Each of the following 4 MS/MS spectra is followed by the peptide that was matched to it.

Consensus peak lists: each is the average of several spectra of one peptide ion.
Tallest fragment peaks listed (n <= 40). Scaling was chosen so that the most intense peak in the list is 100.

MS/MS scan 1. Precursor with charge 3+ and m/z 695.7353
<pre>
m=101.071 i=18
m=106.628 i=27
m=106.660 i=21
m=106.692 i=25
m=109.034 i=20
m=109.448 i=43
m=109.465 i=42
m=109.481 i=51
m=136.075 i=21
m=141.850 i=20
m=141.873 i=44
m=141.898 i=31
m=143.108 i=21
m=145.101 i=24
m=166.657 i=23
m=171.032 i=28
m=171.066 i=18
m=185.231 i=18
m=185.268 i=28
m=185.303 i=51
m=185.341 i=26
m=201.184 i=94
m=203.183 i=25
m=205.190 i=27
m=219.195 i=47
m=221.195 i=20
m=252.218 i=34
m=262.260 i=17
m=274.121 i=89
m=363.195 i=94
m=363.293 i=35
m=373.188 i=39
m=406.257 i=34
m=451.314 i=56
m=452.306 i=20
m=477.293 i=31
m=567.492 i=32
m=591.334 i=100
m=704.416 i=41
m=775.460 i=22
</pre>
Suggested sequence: (itraq8)-TANLANNQIINYK(itraq8) [near certain]
Modifications: an iTRAQ 8-plex tag on the N-terminus and an iTRAQ 8-plex tag on K13
Molecular formula: C78[13C]14H153N25[15N]2O27
What each peak is:
101.071,immonium Q
136.075,immonium Y
406.257,b1
451.314,y1
477.293,b2
591.334,b3
704.416,b4
775.460,b5

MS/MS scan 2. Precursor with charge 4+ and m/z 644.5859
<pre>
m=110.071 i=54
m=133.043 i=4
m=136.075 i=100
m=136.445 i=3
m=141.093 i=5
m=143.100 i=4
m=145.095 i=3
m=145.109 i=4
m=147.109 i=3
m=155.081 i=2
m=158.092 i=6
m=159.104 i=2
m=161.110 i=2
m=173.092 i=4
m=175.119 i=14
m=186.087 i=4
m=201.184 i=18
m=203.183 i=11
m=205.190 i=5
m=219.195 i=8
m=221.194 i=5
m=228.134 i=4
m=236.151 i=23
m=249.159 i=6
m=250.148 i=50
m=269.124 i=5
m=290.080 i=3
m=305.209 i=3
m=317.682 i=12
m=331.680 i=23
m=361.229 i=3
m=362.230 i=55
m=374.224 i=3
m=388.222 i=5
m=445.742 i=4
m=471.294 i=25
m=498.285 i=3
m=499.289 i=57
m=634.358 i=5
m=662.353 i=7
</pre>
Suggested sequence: (itraq8)-GHYLNATAGTC(cam)EEM(ox)IK(itraq8)R [very likely]
Modifications: an iTRAQ 8-plex tag on the N-terminus, carbamidomethylation on C11, oxidation on M14 and an iTRAQ 8-plex tag on K16
Molecular formula: C95[13C]14H179N31[15N]2O34S2
What each peak is:
110.071,immonium H
133.043,immonium C(cam)
136.075,immonium Y
145.095,int(AT-CO)
155.081,int(AT-H2O)
158.092,y1-NH3
173.092,int(AT)
175.119,y1
186.087,int(NA)
228.134,int(LN)
250.148,b2^2
290.080,int(C(cam)E)
305.209,intact tag
331.680,b3^2
362.230,b1
388.222,b4^2
471.294,a2
499.289,b2
634.358,a3
662.353,b3

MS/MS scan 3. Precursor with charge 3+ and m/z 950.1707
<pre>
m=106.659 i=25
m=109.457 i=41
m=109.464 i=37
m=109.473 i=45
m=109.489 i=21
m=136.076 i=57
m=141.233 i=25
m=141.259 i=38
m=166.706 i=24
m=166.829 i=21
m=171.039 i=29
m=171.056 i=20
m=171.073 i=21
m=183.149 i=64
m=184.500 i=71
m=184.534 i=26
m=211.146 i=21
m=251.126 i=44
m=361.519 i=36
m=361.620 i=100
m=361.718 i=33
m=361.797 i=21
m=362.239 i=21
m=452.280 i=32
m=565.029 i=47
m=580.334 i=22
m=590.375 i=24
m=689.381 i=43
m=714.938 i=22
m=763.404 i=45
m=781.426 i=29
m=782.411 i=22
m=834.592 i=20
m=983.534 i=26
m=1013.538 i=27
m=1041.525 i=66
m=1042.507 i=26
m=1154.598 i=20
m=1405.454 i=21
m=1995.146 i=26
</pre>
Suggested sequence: (itraq8)-FQGGSPYIYPLYGLGELPQAFAR [very likely]
Modifications: an iTRAQ 8-plex tag on the N-terminus
Molecular formula: C129[13C]7H198N31[15N]O35
What each peak is:
136.076,immonium Y
452.280,b1
580.334,b2
689.381,y6
763.404,b5-H2O
781.426,b5
1013.538,a7
1041.525,b7
1154.598,b8

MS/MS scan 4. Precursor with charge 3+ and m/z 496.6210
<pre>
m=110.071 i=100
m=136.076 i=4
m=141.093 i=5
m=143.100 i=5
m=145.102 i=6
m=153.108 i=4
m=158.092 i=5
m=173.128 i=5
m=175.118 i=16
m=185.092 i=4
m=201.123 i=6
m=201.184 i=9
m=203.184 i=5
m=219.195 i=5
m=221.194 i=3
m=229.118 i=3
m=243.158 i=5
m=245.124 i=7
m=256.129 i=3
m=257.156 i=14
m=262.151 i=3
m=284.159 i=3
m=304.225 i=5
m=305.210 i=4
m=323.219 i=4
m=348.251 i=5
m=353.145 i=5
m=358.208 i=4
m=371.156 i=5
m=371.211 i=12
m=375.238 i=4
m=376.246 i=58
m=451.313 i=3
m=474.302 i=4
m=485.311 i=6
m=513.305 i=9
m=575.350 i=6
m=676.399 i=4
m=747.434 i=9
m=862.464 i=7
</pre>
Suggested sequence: (itraq8)-AHLDATTVLSR [near certain]
Modifications: an iTRAQ 8-plex tag on the N-terminus
Molecular formula: C57[13C]7H110N19[15N]O20
What each peak is:
110.071,immonium H
158.092,y1-NH3
173.128,int(TV-CO)
175.118,y1
201.123,int(TV)
229.118,int(LD)
245.124,y2-NH3
257.156,b2^2
262.151,y2
305.210,intact tag
348.251,a1
358.208,y3-NH3
371.211,b4^2
375.238,y3
376.246,b1
474.302,y4
485.311,a2
513.305,b2
575.350,y5
676.399,y6
747.434,y7
862.464,y8

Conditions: The biological material was derived from Arabidopsis thaliana. Acquired with HCD fragmentation.